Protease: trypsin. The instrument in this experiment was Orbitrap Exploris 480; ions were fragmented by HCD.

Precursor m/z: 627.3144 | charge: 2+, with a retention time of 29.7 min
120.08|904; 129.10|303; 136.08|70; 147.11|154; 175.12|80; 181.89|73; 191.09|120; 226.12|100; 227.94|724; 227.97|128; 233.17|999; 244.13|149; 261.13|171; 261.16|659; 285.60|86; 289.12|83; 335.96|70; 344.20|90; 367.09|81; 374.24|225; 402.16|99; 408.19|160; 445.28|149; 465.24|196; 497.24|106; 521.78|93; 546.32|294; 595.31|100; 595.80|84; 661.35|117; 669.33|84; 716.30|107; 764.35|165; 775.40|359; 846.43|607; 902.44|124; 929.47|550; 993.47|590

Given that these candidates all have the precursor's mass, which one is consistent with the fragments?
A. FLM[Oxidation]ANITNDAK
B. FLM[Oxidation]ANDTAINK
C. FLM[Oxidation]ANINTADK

B - FLM[Oxidation]ANDTAINK.

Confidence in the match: confident
Matched peaks: 120.08 imm F, 129.10 y1-18, 147.11 y1, 233.17 a2, 244.13 y2-17, 261.13 int(LM[Oxidation]), 261.16 b2, 374.24 y3, 402.16 int(ANDT), 408.19 b3, 445.28 y4, 465.24 y9-64(2+), 497.24 y9(2+), 546.32 y5, 595.31 precursor-64(2+), 661.35 y6, 775.40 y7, 846.43 y8, 929.47 y9-64, 993.47 b9